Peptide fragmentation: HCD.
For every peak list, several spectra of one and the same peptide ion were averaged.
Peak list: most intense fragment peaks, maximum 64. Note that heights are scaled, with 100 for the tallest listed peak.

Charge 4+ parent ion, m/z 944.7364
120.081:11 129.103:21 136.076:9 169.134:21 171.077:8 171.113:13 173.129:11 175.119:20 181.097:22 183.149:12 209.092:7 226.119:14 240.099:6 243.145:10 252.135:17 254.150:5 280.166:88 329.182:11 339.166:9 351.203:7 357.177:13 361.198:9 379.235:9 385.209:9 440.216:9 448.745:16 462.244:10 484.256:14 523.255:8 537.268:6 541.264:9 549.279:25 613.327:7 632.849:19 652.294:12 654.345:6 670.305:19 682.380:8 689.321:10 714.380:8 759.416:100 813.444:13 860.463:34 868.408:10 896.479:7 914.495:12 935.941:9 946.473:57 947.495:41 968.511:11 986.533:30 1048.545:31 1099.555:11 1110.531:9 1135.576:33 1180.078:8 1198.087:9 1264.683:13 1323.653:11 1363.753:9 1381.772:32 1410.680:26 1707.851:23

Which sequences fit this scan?
#1 NKPTATTVTAPVTVPTASTTEPTVSSTSTSTPISTWR [99%]

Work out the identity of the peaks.
| m/z | ion |
|---|---|
| 175.119 | y1 |
| 361.198 | y2 |
| 462.244 | y3 |
| 549.279 | y4 |
| 759.416 | y6 |
| 860.463 | y7 |
| 947.495 | y8 |
| 1048.545 | y9 |
| 1135.576 | y10 |
| 1323.653 | y12 |
| 1410.680 | y13 |
| 1707.851 | y16 |
| 1198.087 | y23^2 |
| 243.145 | b2 |
| 613.327 | b6 |
| 714.380 | b7 |
| 813.444 | b8 |
| 914.495 | b9 |
| 1381.772 | b14 |
| 226.119 | b2-NH3 |
| 896.479 | b9-H2O |
| 448.745 | b9-H2O^2 |
| 968.511 | b10-NH3 |
| 1264.683 | b13-H2O |
| 632.849 | b13-H2O^2 |
| 1363.753 | b14-H2O |
| 682.380 | b14-H2O^2 |
| 357.177 | int(PTAS) |
| 385.209 | int(PTVS) |

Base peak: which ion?
The identity of the m/z 759.416 peak is y6: the last 6 residues (PISTWR), charge 1+.

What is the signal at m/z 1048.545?
At m/z 1048.545 the ion is y9, which denotes the last 9 residues (TSTPISTWR), charge 1+.

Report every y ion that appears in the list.
y1, y2, y3, y4, y6, y7, y8, y9, y10, y12, y13, y16 and y23.

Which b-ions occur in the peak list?
b2, b6, b7, b8, b9 and b14.